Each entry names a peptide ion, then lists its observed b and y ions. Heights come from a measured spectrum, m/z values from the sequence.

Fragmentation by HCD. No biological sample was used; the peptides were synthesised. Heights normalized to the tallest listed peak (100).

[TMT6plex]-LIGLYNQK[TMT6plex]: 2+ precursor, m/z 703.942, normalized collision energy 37
<pre>
343.254 ... 100 <b1>
376.276 ... 36 <y1>
456.338 ... 36 <b2>
504.334 ... 22 <y2>
513.360 ... 44 <b3>
618.377 ... 37 <y3>
626.444 ... 36 <b4>
781.441 ... 33 <y4>
789.507 ... 18 <b5>
894.525 ... 11 <y5>
903.550 ... 17 <b6>
951.546 ... 52 <y6>
1031.609 ... 8 <b7>
1064.630 ... 37 <y7>
</pre>

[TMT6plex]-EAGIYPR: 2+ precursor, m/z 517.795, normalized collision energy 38
<pre>
175.119 ... 28 <y1>
272.172 ... 22 <y2>
359.213 ... 23 <b1>
430.250 ... 13 <b2>
435.235 ... 7 <y3>
487.271 ... 61 <b3>
548.319 ... 2 <y4>
600.355 ... 100 <b4>
605.341 ... 12 <y5>
676.378 ... 41 <y6>
763.419 ... 49 <b5>
</pre>

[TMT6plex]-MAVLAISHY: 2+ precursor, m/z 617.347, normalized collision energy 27
<pre>
319.140 ... 39 <y2>
361.211 ... 3 <b1>
406.172 ... 29 <y3>
432.248 ... 4 <b2>
519.256 ... 6 <y4>
526.810 ... 36 <b8^2+>
531.316 ... 12 <b3>
590.293 ... 4 <y5>
644.400 ... 21 <b4>
703.377 ... 3 <y6>
715.437 ... 56 <b5>
828.521 ... 59 <b6>
873.483 ... 3 <y8>
915.553 ... 100 <b7>
</pre>